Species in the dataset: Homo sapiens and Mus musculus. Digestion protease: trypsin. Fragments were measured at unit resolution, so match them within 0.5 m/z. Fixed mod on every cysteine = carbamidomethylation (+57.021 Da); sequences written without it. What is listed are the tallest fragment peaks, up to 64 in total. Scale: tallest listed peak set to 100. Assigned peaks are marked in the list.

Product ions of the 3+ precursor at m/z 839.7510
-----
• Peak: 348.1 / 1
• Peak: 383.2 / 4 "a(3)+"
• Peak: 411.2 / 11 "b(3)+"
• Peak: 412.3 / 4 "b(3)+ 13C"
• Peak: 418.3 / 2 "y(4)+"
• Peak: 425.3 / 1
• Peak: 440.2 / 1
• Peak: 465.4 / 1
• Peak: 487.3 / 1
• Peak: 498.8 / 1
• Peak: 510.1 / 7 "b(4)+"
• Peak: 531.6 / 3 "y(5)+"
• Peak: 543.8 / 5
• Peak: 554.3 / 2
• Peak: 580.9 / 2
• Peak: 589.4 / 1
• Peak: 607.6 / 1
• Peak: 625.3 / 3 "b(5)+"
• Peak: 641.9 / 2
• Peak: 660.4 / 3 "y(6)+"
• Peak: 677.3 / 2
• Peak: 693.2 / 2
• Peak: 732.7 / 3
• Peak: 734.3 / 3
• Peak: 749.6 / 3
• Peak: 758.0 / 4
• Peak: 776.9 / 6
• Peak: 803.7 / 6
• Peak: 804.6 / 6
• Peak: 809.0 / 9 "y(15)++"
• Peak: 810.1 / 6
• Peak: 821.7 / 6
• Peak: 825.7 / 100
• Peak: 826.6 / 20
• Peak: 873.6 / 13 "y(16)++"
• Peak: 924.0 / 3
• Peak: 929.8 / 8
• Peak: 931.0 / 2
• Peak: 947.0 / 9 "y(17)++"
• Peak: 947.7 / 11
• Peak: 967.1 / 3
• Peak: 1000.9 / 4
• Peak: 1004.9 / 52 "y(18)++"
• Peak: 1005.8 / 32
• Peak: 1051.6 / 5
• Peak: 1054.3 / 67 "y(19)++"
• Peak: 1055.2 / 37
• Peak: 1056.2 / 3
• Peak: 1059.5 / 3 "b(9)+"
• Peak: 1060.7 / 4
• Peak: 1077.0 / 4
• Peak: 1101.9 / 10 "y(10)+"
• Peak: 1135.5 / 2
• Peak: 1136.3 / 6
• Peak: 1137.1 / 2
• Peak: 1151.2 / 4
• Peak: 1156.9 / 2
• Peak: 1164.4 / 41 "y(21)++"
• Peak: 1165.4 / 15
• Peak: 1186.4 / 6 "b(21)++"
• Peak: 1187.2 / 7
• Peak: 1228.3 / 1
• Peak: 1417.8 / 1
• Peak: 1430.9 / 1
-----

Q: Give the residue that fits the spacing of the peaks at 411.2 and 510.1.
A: The spacing of 98.9 matches valine (V), whose residue mass is 99.1.

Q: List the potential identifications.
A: [Carbamyl]-FGYVDFESAEDLEKALELTGLK [85%]

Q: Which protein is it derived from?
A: Nucleolin (NCL, P19338, Homo sapiens), residues 349 to 370; it is shared, with other genes numbering 1.

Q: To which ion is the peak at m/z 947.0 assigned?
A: The ion at m/z 947.0 is y(17)++, corresponding to the last 17 residues (FESAEDLEKALELTGLK), charge 2+.